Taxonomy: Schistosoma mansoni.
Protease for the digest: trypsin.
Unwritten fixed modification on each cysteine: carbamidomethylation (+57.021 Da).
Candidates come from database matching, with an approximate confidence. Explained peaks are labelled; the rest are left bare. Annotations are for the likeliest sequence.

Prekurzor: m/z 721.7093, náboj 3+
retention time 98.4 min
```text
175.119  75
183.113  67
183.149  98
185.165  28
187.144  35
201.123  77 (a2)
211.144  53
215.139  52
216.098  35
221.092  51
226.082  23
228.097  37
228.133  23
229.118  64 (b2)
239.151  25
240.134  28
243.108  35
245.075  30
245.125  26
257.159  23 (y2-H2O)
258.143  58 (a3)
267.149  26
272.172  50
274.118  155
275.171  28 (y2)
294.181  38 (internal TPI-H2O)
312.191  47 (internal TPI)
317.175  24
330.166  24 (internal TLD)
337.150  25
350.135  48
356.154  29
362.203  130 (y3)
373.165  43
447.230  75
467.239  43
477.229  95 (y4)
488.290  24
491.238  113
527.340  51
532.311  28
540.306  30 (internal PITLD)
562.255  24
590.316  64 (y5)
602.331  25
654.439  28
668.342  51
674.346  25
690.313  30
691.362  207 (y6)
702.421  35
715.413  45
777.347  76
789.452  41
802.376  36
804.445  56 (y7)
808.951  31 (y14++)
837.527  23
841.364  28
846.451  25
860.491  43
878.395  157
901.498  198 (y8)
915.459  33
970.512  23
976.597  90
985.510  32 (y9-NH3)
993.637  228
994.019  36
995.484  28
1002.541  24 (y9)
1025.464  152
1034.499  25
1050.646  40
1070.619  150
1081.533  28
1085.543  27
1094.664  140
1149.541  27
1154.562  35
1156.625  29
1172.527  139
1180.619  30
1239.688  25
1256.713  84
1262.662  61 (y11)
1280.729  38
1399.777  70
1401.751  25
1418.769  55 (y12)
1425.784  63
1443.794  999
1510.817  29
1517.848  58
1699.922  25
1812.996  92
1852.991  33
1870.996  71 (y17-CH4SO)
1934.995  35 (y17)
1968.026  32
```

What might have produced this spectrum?
LDGNM(ox)VVRPYTPITLDSQK
Estimated confidence: high

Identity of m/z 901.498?
The ion observed at m/z 901.498 is y8. It represents the last 8 residues (PITLDSQK), charge 1+.

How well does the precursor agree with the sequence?
Theoretical m/z = 721.7087, thus error = +0.9 ppm.